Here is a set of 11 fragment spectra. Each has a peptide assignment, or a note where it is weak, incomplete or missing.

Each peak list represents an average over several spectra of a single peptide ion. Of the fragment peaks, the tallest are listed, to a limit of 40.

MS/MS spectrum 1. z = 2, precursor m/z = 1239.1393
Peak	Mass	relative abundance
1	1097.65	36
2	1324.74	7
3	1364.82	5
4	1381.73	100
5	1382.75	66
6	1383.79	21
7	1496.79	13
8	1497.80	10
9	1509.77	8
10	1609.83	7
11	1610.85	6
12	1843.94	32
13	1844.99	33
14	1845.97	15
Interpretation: (itraq8)-LTDSFLDGTSSVYLEELQR
Confidence in the match: 0.90
Calculated mass: 2476.2640 Da
Matched intensity: 80%
Ions assigned: 1381.73: y12, 1382.75: y12 13C, 1844.99: y16 13C, 1843.94: y16, 1496.79: y13, 1497.80: y13 13C, 1509.77: b12-H2O, 1609.83: y14, 1324.74: y11, 1610.85: y14 13C, 1364.82: y12-NH3

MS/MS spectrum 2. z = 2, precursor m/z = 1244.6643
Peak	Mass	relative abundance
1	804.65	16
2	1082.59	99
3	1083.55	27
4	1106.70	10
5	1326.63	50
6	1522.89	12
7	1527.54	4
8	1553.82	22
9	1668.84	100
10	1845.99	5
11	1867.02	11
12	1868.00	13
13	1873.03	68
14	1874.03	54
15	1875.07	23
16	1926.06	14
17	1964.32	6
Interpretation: (itraq8)-VPDSTYDMIGGLDQQIK(itraq8)
Confidence in the match: 0.90
Calculated mass: 2487.3140 Da
Matched intensity: 82%
Ions assigned: 1668.84: b13, 1082.59: b7, 1873.03: y14, 1874.03: y14 13C, 1326.63: b9, 1083.55: b7 13C, 1553.82: b12, 804.65: b5

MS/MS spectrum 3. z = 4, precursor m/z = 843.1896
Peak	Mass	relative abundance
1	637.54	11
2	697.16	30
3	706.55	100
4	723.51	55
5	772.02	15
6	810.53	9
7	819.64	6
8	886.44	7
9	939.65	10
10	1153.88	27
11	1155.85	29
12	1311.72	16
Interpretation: (itraq8)-YAAISQ(deam)DSGLVPIVEPEILLDGEHDIDR
Confidence in the match: 0.60
Ions assigned: 723.51: b4, 1311.72: b10, 637.54: y5-H2O, 939.65: b6, 810.53: b5

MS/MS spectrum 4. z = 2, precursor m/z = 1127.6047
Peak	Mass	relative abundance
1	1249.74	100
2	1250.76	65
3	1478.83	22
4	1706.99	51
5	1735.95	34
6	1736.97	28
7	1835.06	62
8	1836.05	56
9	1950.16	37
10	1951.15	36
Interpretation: (itraq8)-DVNEQDVLLFIDNIFR
Confidence in the match: 0.60
Ions assigned: 1249.74: y10, 1250.76: y10 13C, 1835.06: y15, 1836.05: y15 13C, 1735.95: y14, 1736.97: y14 13C

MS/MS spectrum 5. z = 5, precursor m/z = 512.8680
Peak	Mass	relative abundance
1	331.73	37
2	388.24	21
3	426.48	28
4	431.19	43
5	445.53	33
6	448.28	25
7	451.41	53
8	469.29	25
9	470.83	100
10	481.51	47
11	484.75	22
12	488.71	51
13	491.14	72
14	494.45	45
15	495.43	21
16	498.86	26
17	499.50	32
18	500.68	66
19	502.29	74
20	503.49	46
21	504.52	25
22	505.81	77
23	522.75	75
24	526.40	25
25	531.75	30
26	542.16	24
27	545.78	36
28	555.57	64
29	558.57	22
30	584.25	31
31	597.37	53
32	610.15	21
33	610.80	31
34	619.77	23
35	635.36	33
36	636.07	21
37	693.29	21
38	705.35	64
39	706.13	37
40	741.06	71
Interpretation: (itraq8)-GHYLN(deam)ATAGTC(cam)EEMIK(itraq8)R
Confidence in the match: 0.99
Calculated mass: 2559.3035 Da
Matched intensity: 7%
Ions assigned: 331.73: b3++, 531.75: b7++, 426.48: y4++, 388.24: b4++

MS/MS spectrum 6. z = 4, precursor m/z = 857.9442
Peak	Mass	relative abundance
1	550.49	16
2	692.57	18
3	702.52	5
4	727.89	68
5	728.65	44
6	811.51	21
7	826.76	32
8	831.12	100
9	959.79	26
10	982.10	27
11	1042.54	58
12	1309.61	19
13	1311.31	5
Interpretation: (itraq8)-HTGPGILSMANAGPNTN(deam)GSQFFIC(cam)TVK(itraq8)
Confidence in the match: 0.40
Other contenders: (itraq8)-HTGPGILSMANAGPN(deam)TNGSQFFIC(cam)TVK(itraq8) (prob. 0.10); (itraq8)-HTGPGILSMANAGPNTNGSQ(deam)FFIC(cam)TVK(itraq8) (prob. 0.05)
Ions assigned, assuming the first: 727.89: b12++, 959.79: y14++, 811.51: y4, 1309.61: b23++, 692.57: b11++, 550.49: y2

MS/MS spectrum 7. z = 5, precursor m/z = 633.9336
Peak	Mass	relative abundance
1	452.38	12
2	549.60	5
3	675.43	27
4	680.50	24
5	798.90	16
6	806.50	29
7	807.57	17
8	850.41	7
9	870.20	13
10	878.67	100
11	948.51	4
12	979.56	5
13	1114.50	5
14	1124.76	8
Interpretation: (itraq8)-AMEVDEK(itraq8)PTEDYNDIGGLEK(itraq8)
Confidence in the match: 0.60
Ions assigned: 675.43: y3-H2O, 870.20: b10++, 850.41: b5, 1114.50: b14-H2O++, 979.56: b6

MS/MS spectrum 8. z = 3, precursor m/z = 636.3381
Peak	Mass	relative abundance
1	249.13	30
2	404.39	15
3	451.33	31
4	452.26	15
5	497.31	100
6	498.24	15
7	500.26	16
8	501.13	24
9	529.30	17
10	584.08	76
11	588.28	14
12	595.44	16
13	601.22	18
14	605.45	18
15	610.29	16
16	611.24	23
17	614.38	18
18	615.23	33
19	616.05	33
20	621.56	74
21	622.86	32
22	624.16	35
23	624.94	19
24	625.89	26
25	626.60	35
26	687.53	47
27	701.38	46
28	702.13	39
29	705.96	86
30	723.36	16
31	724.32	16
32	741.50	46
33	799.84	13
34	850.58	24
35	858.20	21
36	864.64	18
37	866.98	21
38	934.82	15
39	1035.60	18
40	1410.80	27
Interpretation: (itraq8)-VALVYGQMN(deam)EPPGAR
Confidence in the match: 0.99
Calculated mass: 1905.9925 Da
Matched intensity: 50%
Source protein: ATP synthase subunit beta, chloroplastic (atpB, P19366)
Protein positions: 232-246
Ions assigned: 497.31: y5, 705.96: b10++, 584.08: b8++, 687.53: b4, 741.50: y7, 249.13: y5++, 1410.80: b10, 850.58: b5, 501.13: y9++, 611.24: y11++, 866.98: b14++, 858.20: b14-H2O++, 1035.60: b7, 529.30: y10++, 723.36: y7-H2O, 498.24: y5 13C, 404.39: b1

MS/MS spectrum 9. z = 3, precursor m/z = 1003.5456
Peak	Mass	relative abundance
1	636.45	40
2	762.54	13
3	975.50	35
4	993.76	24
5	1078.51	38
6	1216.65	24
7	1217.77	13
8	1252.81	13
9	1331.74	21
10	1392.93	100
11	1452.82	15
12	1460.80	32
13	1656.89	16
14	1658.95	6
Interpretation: (itraq8)-AAGATWIQLDEPVLVM(ox)DLEGQK(itraq8)
Confidence in the match: 0.90
Calculated mass: 3007.6150 Da
Matched intensity: 49%
Source protein: 5-methyltetrahydropteroyltriglutamate--homocysteine methyltransferase 1 (MS1, O50008)
Protein positions: 197-218
Ions assigned: 636.45: y3, 975.50: b7, 1460.80: b11, 993.76: y6, 1216.65: b9, 1331.74: b10, 1656.89: b13

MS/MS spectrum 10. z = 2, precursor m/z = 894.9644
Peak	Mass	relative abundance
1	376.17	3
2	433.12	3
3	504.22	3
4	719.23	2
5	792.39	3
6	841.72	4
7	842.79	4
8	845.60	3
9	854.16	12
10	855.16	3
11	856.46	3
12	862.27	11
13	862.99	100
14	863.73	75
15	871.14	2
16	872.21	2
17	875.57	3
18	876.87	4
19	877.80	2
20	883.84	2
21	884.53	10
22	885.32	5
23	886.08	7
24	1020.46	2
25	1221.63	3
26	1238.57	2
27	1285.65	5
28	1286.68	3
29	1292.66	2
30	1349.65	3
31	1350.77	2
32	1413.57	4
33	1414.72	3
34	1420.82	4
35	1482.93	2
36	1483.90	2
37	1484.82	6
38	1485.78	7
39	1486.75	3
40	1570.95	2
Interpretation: (itraq8)-AGAGSATLSM(ox)AYAAAR
Confidence in the match: 0.90
Calculated mass: 1787.9143 Da
Matched intensity: 13%
Source protein: Malate dehydrogenase, chloroplastic (At3g47520, Q9SN86)
Protein positions: 300-315
Ions assigned: 886.08: precursor-H2O++, 1285.65: y13, 1413.57: y15, 1414.72: y15 13C, 792.39: a7, 433.12: b2, 1286.68: y13 13C, 856.46: y8, 504.22: b3, 376.17: b1, 1020.46: b9, 1238.57: b11, 719.23: b6

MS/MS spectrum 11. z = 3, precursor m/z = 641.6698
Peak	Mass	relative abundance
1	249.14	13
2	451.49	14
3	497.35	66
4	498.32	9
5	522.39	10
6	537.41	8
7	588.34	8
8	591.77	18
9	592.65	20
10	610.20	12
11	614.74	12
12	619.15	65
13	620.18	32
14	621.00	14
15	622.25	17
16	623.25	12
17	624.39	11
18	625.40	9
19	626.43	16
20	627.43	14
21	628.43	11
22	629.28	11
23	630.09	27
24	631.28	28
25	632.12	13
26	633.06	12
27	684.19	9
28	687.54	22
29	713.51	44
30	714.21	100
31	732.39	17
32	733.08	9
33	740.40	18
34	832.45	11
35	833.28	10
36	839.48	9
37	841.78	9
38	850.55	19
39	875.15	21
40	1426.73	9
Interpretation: (itraq8)-VALVYGQ(deam)M(ox)NEPPGAR
Confidence in the match: 0.60
Other contenders: (itraq8)-VALVYGQM(ox)N(deam)EPPGAR (prob. 0.30)
Source protein: ATP synthase subunit beta, chloroplastic (atpB, P19366)
Protein positions: 232-246
Ions assigned, assuming the first: 714.21: b10++, 497.35: y5, 619.15: y11++, 687.54: b4, 875.15: b14++, 592.65: b8++, 850.55: b5, 740.40: y7, 626.43: y6, 249.14: y5++, 1426.73: b10, 839.48: b13++, 498.32: y5 13C, 588.34: b3, 537.41: y10++

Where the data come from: The sample was taken from Arabidopsis thaliana. The peptide ions were fragmented by CID. Fragment tolerance: 0.5 m/z.